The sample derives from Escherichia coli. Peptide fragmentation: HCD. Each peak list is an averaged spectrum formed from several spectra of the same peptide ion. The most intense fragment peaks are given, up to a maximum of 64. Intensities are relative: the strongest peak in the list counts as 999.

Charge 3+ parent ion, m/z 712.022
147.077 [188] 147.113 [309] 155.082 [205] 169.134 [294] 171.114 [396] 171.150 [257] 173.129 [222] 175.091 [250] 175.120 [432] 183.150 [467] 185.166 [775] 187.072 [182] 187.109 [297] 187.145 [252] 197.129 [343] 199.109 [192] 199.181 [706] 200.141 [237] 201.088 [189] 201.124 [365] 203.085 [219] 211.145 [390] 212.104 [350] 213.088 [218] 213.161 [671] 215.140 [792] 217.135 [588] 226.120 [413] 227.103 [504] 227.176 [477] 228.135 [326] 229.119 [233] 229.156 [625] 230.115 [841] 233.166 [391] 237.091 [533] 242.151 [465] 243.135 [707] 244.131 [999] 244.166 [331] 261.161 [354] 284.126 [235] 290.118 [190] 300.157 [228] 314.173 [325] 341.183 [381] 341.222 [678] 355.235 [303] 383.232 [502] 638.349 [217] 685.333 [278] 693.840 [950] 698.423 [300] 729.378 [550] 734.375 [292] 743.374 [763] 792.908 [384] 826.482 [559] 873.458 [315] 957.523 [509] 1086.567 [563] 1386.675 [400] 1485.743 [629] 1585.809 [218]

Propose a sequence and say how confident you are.
LLSRLDQMEQDGVVLEAMS
ID confidence: high

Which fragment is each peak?
199.181: a2 | 227.176: b2 | 237.091: y2 | 290.118: y3-H2O | 314.173: internal LEA | 685.333: b12-NH3++ | 693.840: b12++ | 698.423: b6 | 734.375: b13-H2O++ | 743.374: b13++ | 792.908: b14++ | 826.482: b7 | 957.523: b8 | 1086.567: b9 | 1386.675: b12 | 1485.743: b13

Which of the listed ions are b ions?
b2, b6, b7, b8, b9, b12, b13 and b14.

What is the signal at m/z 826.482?
The peak at m/z 826.482 is b7: the first 7 residues (LLSRLDQ), charge 1+.

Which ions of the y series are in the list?
y2.

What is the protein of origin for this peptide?
Transcriptional repressor MprA (mprA, P0ACR9), residues 158 to 176.